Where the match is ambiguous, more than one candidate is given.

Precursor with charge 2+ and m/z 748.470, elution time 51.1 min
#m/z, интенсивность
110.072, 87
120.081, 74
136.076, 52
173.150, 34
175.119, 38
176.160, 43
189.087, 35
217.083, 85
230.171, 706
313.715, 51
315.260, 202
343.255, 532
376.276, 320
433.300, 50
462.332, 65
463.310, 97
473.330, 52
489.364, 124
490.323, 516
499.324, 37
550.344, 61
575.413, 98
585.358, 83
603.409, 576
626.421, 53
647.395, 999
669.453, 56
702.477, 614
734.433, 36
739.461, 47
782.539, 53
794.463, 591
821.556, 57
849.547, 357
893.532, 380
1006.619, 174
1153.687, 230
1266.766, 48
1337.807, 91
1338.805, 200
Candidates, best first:
1. (tmt)-LFIVFPSSK(tmt) [0.99]
Modified residues: a TMT 6/10/11-plex tag on the N-terminus and a TMT 6/10/11-plex tag on K9
Chemical formula: C68[13C]8H120N12[15N]2O16
Monoisotopic mass: 1494.9216 Da
Matched intensity: 84%
Neutral mass: 1494.925 Da
Interpreted peaks:
mz,ion
120.081,imm. F
230.171,intact tag
315.260,a_1
343.255,b_1
376.276,y_1
462.332,a_2
463.310,y_2
490.323,b_2
550.344,y_3
575.413,a_3
603.409,b_3
647.395,y_4
702.477,b_4
739.461,precursor-H2O²⁺
794.463,y_5
821.556,a_5
849.547,b_5
893.532,y_6
1006.619,y_7
1153.687,y_8

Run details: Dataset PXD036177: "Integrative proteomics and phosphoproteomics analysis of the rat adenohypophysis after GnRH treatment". The sample was taken from Rattus norvegicus. Conditions of this sample: material: adenohypophysis; multiplexed conditions: negative control and GnRH (gonadorelin) treated. Proteolysis: trypsin. Precursors were fragmented using HCD; instrument: Q Exactive HF.